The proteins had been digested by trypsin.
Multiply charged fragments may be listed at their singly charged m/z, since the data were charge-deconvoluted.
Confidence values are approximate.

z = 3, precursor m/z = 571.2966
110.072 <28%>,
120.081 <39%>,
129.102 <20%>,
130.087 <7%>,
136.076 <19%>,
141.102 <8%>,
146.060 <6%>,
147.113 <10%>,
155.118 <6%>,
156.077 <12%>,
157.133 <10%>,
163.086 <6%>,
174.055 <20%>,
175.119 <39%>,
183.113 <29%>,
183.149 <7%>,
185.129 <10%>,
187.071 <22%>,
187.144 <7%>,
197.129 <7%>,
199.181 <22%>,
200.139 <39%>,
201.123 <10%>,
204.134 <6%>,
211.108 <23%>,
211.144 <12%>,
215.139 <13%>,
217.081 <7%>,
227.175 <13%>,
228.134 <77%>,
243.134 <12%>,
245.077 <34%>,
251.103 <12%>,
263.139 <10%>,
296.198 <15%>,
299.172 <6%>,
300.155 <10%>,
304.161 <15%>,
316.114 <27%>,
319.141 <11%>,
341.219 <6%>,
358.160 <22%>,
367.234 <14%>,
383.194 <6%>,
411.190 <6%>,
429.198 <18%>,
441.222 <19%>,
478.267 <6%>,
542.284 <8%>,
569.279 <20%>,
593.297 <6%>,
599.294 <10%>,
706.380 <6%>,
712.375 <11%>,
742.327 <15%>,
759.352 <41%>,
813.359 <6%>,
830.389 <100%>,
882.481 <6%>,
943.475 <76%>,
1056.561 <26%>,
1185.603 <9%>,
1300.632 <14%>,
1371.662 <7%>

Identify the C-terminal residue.
R, arginine.

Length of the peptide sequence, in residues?
A total of 14 residues.

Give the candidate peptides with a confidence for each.
INLADELLAW[Trp->Kynurenin]QHER
Probability: 90%

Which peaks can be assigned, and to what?
H immonium: 110.072
internal LA-CO: 157.133
y1: 175.119
internal LA: 185.129
internal AD: 187.071
internal LL-CO: 199.181
a2: 200.139
b2-NH3: 211.108
internal EL-CO: 215.139
internal DE-CO: 217.081
internal LL: 227.175
b2: 228.134
internal EL: 243.134
internal DE: 245.077
internal NLA: 299.172
internal LAD: 300.155
y2: 304.161
internal ADE: 316.114
internal W[Trp->Kynurenin]Q: 319.141
b3: 341.219
internal DEL: 358.160
internal LADE: 429.198
y3: 441.222
y4: 569.279
y9++: 593.297
y5-NH3: 742.327
y5: 759.352
y6-NH3: 813.359
y6: 830.389
y7: 943.475
y8: 1056.561
y9: 1185.603
y10: 1300.632
y11: 1371.662

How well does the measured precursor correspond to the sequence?
Expected m/z 571.2969; deviation -0.6 ppm.

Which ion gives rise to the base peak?
The peak at m/z 830.389 comes from y6, that is, the last 6 residues (AWQHER), charge 1+.